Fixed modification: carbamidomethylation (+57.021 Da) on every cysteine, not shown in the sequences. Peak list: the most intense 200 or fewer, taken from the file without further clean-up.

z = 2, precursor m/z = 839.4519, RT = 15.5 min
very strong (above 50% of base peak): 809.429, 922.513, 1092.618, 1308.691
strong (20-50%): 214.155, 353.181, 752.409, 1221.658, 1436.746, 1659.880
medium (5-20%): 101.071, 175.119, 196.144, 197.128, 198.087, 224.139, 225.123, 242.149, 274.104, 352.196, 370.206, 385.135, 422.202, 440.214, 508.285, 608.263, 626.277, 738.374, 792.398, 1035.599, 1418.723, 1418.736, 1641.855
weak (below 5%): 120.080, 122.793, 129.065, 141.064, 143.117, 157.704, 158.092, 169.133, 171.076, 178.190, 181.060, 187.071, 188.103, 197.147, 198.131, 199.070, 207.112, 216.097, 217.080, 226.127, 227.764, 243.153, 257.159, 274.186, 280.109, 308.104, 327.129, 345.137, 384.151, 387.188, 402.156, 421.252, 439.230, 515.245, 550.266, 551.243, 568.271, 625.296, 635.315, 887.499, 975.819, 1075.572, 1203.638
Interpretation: QLQSEGLLGPFSFVR (99%)
Error: +0.4 ppm; Bond coverage: 12 of 14; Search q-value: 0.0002; Neutral mass: 1676.889 Da; Residues whose order the peaks leave open: Q1-L2, P10-F11
What each peak is: [(101.07, "a1"), (120.08, "imm F"), (158.09, "y1-NH3"), (175.12, "y1"), (187.07, "int(EG)"), (188.10, "int(QS-CO)"), (198.09, "int(QS-H2O)"), (199.07, "int(SE-H2O)"), (214.16, "a2"), (216.10, "int(QS)"), (217.08, "int(SE)"), (224.14, "b2-H2O"), (225.12, "b2-NH3"), (226.13, "b2-NH3 iso1"), (242.15, "b2"), (243.15, "b2 iso1"), (257.16, "y2-NH3"), (274.10, "int(SEG)"), (274.19, "y2"), (327.13, "int(QSE-H2O)"), (345.14, "int(QSE)"), (352.20, "b3-H2O"), (353.18, "b3-NH3"), (370.21, "b3"), (387.19, "int(SEGL)"), (421.25, "y3"), (439.23, "b4-H2O"), (440.21, "b4-NH3"), (508.29, "y4"), (568.27, "b5-H2O"), (625.30, "b6-H2O"), (626.28, "b6-NH3"), (738.37, "b7-H2O"), (752.41, "y6"), (792.40, "y7-NH3"), (809.43, "y7"), (922.51, "y8"), (1035.60, "y9"), (1092.62, "y10"), (1203.64, "y11-H2O"), (1221.66, "y11"), (1308.69, "y12"), (1418.74, "y13-H2O"), (1436.75, "y13")]

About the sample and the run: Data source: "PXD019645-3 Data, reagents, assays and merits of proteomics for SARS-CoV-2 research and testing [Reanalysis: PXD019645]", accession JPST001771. The study provides deep proteomes of cell line models used in SARS-CoV-2 research (Calu-3, Caco-2, ACE2-transfected A549, Vero E6) and follows proteome changes upon SARS-CoV-2 infection of Vero E6 cells. It also builds spectral libraries for DIA and PRM assays of viral proteins. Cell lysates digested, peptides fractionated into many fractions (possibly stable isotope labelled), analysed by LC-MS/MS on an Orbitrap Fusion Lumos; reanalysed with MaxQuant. Conditions of this sample: material: cells. For digestion, trypsin was used. Spectra from Orbitrap Fusion Lumos.